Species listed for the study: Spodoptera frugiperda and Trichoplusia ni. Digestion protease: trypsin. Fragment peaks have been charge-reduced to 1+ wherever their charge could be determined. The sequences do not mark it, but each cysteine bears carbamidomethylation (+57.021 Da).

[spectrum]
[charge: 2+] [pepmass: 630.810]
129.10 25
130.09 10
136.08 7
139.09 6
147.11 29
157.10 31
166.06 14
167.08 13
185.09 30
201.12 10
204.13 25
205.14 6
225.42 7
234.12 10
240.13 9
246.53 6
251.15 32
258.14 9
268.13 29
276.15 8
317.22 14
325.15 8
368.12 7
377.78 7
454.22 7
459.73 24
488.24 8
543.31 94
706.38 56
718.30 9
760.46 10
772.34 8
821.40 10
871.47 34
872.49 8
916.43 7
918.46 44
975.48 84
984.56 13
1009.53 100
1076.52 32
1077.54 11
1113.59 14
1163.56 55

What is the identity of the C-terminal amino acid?
Lysine (K)

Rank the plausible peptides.
PSTGPDYPELGK - 0.99

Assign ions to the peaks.
| m/z | ion |
|---|---|
| 129.10 | y1-18 |
| 130.09 | y1-17 |
| 136.08 | Y immonium |
| 147.11 | y1 |
| 157.10 | a2 |
| 167.08 | b2-18 |
| 185.09 | b2 |
| 204.13 | y2 |
| 258.14 | a3 |
| 268.13 | b3-18 |
| 317.22 | y3 |
| 325.15 | b4-18 |
| 459.73 | y8^2+ |
| 488.24 | y9^2+ |
| 543.31 | y5 |
| 706.38 | y6 |
| 718.30 | b7 |
| 821.40 | y7 |
| 918.46 | y8 |
| 975.48 | y9 |
| 1076.52 | y10 |
| 1163.56 | y11 |

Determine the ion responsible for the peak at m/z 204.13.
The ion y2 accounts for m/z 204.13: the last 2 residues (GK), charge 1+.

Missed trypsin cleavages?
Missed cleavages: none.